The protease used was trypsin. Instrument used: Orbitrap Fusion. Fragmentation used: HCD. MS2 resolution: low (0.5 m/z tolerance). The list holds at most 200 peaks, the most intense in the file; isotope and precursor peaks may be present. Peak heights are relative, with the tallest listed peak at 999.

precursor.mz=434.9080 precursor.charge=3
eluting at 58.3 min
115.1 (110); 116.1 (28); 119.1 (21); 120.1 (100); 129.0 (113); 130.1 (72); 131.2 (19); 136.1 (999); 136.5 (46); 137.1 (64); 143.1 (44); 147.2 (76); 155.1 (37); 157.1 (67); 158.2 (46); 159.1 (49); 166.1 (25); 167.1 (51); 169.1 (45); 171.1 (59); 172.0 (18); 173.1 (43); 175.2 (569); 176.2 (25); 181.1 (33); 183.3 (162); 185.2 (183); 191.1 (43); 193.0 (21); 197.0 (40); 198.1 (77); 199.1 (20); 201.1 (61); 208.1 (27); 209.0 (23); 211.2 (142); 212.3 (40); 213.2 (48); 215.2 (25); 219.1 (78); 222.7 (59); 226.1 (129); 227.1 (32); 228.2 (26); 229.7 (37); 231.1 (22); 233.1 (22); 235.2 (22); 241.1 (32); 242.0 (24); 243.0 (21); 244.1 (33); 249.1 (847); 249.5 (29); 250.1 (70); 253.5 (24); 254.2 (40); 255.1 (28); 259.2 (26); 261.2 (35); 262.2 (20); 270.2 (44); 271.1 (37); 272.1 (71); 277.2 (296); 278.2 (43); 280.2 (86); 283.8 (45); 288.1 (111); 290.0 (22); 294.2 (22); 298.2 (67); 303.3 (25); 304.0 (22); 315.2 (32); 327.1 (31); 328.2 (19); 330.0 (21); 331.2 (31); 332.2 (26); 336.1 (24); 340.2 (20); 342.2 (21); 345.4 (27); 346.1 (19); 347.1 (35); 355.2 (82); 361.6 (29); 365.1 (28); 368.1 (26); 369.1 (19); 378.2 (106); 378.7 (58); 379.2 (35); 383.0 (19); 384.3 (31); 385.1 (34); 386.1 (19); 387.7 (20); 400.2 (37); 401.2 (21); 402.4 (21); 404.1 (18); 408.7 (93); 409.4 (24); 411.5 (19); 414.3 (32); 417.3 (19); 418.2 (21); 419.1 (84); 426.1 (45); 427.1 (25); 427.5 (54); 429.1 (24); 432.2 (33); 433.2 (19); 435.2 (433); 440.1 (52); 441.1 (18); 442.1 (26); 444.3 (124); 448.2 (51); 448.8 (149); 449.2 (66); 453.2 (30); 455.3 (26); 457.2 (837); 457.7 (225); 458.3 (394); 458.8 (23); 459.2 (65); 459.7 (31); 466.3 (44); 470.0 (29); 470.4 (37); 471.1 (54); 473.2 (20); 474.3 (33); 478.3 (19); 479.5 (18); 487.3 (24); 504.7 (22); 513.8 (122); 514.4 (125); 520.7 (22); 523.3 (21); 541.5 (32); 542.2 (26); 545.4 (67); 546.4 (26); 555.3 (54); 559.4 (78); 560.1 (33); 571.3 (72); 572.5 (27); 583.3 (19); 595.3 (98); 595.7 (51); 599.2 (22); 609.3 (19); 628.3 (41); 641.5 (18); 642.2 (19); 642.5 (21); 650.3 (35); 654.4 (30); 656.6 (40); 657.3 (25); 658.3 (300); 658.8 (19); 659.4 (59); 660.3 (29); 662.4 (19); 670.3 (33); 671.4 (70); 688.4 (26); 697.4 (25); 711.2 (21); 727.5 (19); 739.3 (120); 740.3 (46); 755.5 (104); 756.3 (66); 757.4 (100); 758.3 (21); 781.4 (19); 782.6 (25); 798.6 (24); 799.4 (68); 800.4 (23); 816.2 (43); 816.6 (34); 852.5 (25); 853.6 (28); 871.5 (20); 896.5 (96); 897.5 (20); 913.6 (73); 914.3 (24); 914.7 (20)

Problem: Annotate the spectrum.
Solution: 175.2 y1 | 331.2 y2 | 444.3 y3 | 280.2 y4++ | 408.7 y6++ | 457.2 y7++ | 513.8 y8++ | 595.3 y9++ | 277.2 b2 | 896.5 y7-NH3 | 249.1 a2 | 136.1 Y immonium | 897.5 y7-NH3 iso1

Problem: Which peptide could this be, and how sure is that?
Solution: IYIPQEDLRR
ID confidence: 99%
Also possible: -

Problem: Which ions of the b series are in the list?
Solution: b2.